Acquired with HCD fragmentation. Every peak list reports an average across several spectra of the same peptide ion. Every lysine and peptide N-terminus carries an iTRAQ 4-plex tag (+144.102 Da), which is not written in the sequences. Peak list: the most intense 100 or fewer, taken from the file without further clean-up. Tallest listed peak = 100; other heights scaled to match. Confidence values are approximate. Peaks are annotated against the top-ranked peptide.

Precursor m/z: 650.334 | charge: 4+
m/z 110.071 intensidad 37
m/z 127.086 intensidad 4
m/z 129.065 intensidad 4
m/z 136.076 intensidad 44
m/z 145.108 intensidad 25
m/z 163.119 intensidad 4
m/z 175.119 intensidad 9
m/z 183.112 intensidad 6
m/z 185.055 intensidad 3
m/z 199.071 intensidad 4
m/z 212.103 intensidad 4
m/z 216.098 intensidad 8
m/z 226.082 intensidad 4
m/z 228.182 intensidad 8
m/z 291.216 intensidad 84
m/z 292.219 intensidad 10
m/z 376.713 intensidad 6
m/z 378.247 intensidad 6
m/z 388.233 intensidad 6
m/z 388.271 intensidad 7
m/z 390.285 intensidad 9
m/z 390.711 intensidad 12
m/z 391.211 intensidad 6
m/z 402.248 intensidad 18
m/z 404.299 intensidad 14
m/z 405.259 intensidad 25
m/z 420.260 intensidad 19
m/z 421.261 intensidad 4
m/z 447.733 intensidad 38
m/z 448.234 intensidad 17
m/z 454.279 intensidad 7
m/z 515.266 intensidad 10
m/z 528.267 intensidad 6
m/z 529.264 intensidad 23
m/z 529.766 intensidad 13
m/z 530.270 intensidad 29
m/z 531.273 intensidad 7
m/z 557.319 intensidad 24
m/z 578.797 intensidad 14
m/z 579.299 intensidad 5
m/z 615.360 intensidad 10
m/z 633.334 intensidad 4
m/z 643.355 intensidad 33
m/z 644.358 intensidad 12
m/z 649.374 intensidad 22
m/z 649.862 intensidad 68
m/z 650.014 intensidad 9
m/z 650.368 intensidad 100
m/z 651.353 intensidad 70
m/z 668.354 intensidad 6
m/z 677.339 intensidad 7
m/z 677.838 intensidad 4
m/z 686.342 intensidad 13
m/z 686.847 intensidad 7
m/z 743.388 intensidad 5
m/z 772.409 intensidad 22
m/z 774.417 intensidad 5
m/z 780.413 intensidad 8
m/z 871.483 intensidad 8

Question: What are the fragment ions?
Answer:
ion	m/z
y1+ +K	291.216
y2+ +E	420.260
y3+ +H	557.319
y5+ +SQ	772.409
y6+ +V	871.483
b3+ +QEQ	530.270
b4+ +I	643.355
b5+ +H	780.413
b5++	390.711
b6++ +N	447.733
b7++ +Y	529.264
b8++ +V	578.797
b10++ +TN	686.342
y2-H2O+	402.248
y4-NH3+	668.354
b10-H2O++	677.339
a4+	615.360
int. TN	216.098
immonium H	110.071
immonium Y	136.076
intact tag	145.108
y1+ 13C	292.219
b5++ 13C	391.211
y2+ 13C	421.261
b6++ 13C	448.234
b7++ 13C	529.766
b3+ 13C	531.273
b8++ 13C	579.299
b4+ 13C	644.358
b10-H2O++ 13C	677.838
b10++ 13C	686.847

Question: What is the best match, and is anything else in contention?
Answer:
* QEQIHNYVTNLNEVSQHEK | 0.99

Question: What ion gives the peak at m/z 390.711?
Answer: m/z 390.711 represents b5++, namely the first 5 residues (QEQIH), charge 2+.

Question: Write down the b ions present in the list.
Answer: b3, b4, b5, b6, b7, b8 and b10.

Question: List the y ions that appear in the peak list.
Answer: y1, y2, y3, y5 and y6.